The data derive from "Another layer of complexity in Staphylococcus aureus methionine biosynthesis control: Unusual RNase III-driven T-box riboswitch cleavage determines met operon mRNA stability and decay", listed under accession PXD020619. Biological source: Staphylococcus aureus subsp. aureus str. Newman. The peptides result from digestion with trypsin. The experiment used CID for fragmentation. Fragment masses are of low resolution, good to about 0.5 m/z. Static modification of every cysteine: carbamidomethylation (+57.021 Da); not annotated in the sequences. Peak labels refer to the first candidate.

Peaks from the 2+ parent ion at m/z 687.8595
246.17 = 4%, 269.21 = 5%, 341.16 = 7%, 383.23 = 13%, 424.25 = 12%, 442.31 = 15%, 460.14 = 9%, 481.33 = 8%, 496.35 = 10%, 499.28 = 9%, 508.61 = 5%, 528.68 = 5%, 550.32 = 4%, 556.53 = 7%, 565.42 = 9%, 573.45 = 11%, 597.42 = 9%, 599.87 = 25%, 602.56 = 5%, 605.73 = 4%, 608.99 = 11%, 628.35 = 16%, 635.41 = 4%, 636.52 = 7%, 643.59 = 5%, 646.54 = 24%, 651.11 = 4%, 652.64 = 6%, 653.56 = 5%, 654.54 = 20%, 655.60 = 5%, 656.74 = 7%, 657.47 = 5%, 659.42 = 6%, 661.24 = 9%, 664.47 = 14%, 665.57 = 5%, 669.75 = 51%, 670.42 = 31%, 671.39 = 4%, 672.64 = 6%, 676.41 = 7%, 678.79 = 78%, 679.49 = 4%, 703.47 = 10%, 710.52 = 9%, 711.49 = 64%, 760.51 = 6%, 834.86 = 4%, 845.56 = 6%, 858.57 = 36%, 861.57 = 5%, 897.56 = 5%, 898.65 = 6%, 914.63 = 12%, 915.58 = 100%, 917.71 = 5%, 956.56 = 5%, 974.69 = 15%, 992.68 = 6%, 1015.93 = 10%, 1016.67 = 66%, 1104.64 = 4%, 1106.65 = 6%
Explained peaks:
269.21	y2
383.23	y3
496.35	y4
597.42	y5
654.54	y6
711.49	y7
858.57	y8
915.58	y9
1016.67	y10
565.42	y11 2+
608.99	y12 2+
246.17	b3
664.47	b7
992.68	b11
1106.65	b12
897.56	y9-H2O
599.87	y12-H2O 2+
442.31	b5-H2O
499.28	b6-H2O
703.47	b8-H2O
760.51	b9-H2O
861.57	b10-H2O
678.79	prec-H2O 2+
655.60	y6 13C
665.57	b7 13C
Candidate: TGSLTGFGGTINNK[+8.0142] (0.99)
Mods: a heavy SILAC label on K14
Formula: C52[13C]6H95N15[15N]2O21
Theoretical neutral mass: 1373.7030 Da
Backbone bonds with an ion: 11 of 13
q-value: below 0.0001
From protein: Methylated-DNA--protein-cysteine methyltransferase (NWMN_2447, A0A0H3KF63)
Neutral mass: 1373.704 Da